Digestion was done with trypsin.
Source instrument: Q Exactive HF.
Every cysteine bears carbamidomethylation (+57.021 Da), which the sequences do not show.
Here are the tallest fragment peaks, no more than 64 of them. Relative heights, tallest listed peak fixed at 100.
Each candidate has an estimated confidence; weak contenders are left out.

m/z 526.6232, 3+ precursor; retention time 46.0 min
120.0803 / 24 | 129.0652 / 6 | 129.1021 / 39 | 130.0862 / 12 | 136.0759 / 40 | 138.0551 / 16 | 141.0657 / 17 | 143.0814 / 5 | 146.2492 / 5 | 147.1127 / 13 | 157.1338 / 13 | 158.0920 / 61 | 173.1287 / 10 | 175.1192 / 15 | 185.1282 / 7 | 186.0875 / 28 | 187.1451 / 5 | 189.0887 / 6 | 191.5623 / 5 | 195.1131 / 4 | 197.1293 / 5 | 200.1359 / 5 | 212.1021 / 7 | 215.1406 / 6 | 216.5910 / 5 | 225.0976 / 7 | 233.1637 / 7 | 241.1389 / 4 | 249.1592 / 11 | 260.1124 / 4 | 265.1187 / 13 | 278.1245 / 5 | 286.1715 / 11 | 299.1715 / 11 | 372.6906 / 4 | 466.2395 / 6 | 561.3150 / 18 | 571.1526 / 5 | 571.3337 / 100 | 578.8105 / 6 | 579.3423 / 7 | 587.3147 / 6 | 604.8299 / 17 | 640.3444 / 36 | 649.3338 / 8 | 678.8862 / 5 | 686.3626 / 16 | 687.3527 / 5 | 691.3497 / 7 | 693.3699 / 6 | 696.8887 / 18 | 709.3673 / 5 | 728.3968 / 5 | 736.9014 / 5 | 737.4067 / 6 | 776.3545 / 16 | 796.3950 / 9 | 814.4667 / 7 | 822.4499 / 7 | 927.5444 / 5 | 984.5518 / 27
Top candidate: NALASHGLKDPWLR
Confidence: 0.99
Not ruled out: none found
Mods: none; Molecular formula: C71H112N22O19; Explained intensity: 47%; Order not fixed by the main ion series: N1-A2, H6-G7, P11-L13
Fragment matches:
m/z 157.1338: int(AL-CO)
m/z 158.0920: a2
m/z 175.1192: y1
m/z 185.1282: int(AL)
m/z 186.0875: b2
m/z 225.0976: int(SH)
m/z 286.1715: y4++
m/z 299.1715: b3
m/z 561.3150: y9++
m/z 571.3337: y4
m/z 604.8299: y10++
m/z 640.3444: y11++
m/z 686.3626: y5
m/z 693.3699: b13-H2O++
m/z 696.8887: y12++
m/z 814.4667: y6
m/z 927.5444: y7